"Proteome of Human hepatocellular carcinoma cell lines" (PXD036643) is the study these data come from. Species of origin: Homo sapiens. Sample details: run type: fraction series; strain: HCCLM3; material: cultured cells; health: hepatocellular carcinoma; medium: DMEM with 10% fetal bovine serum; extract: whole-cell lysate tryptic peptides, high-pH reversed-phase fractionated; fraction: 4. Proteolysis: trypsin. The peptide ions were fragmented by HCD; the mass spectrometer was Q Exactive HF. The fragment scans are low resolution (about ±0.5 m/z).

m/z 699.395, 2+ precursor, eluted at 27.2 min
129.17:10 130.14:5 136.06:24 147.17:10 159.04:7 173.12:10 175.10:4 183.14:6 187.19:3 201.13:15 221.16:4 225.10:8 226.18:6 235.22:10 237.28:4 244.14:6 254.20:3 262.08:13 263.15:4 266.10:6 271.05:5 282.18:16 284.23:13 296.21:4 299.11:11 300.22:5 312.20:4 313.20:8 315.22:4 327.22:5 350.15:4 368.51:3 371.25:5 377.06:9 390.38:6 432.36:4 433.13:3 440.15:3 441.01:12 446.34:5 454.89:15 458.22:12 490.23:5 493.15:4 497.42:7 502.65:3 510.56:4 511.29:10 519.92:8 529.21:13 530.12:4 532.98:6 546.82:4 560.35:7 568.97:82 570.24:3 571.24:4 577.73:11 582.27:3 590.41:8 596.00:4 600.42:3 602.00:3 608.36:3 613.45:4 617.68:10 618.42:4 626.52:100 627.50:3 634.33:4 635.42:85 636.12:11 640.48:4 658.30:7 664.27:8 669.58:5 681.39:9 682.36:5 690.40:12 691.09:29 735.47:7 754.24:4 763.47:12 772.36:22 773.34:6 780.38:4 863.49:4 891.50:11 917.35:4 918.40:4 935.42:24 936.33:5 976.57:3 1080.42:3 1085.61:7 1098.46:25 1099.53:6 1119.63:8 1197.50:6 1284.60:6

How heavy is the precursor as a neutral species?
It is 1396.775 Da, since (m/z − 1.00728) × 2 gives that value.

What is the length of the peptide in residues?
The peptide has 12 residues.

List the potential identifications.
RRPTLGVQLDDK
ID confidence: 0.99

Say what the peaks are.
| m/z | ion |
|---|---|
| 147.17 | y1 |
| 262.08 | y2 |
| 377.06 | y3 |
| 490.23 | y4 |
| 618.42 | y5 |
| 1085.61 | y10 |
| 313.20 | b2 |
| 511.29 | b4 |
| 681.39 | b6 |
| 780.38 | b7 |
| 454.89 | b8(2+) |
| 568.97 | b10(2+) |
| 626.52 | b11(2+) |
| 244.14 | y2-H2O |
| 296.21 | b2-NH3 |
| 664.27 | b6-NH3 |
| 763.47 | b7-NH3 |
| 891.50 | b8-NH3 |
| 1119.63 | b10-NH3 |
| 129.17 | a1 or y1-H2O |
| 690.40 | p-H2O(2+) |
| 682.36 | b6 iso1 |

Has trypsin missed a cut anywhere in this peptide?
The sequence shows 1: after R1.

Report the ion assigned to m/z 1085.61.
That's y10 at m/z 1085.61, in other words the last 10 residues (PTLGVQLDDK), charge 1+.